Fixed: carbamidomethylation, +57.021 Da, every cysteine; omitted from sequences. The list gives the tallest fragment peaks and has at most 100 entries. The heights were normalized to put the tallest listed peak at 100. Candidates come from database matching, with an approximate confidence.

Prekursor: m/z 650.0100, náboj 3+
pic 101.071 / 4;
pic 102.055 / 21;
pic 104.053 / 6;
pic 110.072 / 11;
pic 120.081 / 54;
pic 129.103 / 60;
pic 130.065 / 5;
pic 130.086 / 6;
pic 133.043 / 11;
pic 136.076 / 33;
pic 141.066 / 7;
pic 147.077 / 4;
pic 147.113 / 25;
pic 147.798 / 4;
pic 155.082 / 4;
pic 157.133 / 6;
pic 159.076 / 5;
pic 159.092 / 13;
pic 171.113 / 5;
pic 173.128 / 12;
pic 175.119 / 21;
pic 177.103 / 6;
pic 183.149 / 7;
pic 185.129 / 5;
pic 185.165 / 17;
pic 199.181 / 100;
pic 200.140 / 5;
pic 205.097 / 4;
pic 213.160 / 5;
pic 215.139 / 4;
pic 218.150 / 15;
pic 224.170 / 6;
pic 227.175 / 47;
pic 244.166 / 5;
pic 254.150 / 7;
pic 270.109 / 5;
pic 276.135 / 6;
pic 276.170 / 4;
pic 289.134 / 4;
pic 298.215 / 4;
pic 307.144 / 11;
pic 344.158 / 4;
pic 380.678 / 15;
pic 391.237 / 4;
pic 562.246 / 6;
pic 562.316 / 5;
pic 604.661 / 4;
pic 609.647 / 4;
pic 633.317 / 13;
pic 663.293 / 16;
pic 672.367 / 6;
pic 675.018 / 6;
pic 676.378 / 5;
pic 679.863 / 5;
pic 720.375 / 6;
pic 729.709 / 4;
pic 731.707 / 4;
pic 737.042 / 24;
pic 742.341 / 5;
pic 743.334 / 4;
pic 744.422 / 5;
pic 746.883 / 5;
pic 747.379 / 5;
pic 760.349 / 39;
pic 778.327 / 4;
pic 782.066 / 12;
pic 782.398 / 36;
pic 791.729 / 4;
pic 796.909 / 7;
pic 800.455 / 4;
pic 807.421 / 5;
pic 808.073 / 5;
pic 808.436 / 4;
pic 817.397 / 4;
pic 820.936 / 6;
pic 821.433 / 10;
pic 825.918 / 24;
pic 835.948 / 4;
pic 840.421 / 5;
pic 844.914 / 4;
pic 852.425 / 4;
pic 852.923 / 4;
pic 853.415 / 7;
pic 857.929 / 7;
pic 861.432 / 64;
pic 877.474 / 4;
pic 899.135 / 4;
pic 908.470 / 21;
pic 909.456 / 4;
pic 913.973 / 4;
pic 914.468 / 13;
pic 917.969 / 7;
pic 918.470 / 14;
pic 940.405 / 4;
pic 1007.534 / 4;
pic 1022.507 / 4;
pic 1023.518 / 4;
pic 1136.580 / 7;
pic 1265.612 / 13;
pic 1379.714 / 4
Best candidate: LLASANLEEVTMKQICK
Certainty: high
PTMs: only the fixed ones | Chemical formula: C83H146N22O27S2 | Error: -4.5 ppm | Protein match: Protein DEK (DEK, P35659) | Residues: 332-348 | Species: Homo sapiens | Measured neutral mass: 1947.008 Da
Peak labels: imm. Q 101.07, imm. E 102.06, imm. M 104.05, y1-H2O 129.10, y1-NH3 130.09, imm. C(cam) 133.04, y1 147.11, a2 199.18, b2 227.18, y2-H2O 289.13, b3 298.22, y2 307.14, int. ASAN 344.16, y10 2+ 633.32, y5 676.38, y12 2+ 746.88, y12 2+ iso1 747.38, y13 2+ 782.40, y6 807.42, y14-NH3 2+ 817.40, y14 2+ 825.92, y15-H2O 2+ 852.43, y15-NH3 2+ 852.92, y15 2+ 861.43, y7 908.47, y16-NH3 2+ 909.46, y16 2+ 917.97, y16 2+ iso1 918.47, y8 1007.53, y9 1136.58, y10 1265.61

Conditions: Taxonomy: Homo sapiens. Conditions of this sample: strain: K562; material: nuclear fraction; extract: total protein; method: nanoLC-MS/MS Q Exactive Plus, data-dependent. Proteins were digested with trypsin. Fragmentation = HCD.